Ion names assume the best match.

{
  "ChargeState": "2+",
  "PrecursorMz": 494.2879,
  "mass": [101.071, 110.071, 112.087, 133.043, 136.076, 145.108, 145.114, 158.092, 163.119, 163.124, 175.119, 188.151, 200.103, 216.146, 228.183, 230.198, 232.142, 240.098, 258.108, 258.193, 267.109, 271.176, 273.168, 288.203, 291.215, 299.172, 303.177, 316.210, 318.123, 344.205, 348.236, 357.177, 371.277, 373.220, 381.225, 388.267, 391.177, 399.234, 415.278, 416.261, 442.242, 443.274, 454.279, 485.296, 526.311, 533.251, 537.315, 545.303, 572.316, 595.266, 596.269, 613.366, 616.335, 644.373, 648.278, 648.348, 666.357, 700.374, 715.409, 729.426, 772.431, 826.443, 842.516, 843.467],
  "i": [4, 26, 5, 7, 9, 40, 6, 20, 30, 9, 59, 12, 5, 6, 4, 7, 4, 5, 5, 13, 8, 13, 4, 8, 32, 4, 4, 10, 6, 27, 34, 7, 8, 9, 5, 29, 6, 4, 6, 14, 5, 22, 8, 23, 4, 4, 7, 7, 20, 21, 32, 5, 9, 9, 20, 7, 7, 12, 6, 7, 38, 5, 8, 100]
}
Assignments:
- Imm-Q, 101.071
- Imm-R-NH3, 112.087
- cleaved tag, 145.108
- y1-NH3, 158.092
- y1, 175.119
- a1, 188.151
- b1, 216.146
- y2-NH3, 271.176
- b2, 273.168
- y2, 288.203
- a3, 316.210
- b3, 344.205
- internal VEQ, 357.177
- y3-NH3, 399.234
- a4, 415.278
- y3, 416.261
- b4, 443.274
- y4, 545.303
- b5, 572.316
- y5, 644.373
- b6, 700.374
- y6, 715.409
- y7, 772.431
Possible identities:
* (itraq4)-AGAVEQLR (99%)
Mods: an iTRAQ 4-plex tag on the N-terminus
Formula: C39[13C]3H74N13[15N]O13
Theoretical neutral mass: 986.5631 Da
Mass error: -1.9 ppm
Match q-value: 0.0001
From protein: Signal recognition particle receptor subunit alpha (Srpra, Q9DBG7)
Protein positions: 457-464
Organism: Mus musculus
Precursor neutral mass: 986.561 Da

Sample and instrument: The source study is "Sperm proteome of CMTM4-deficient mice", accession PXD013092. Species: Mus musculus. The sample: material: sperm; itraq mix: Cmtm4 knockout and wild type. Proteolysis: trypsin. The data come from Q Exactive.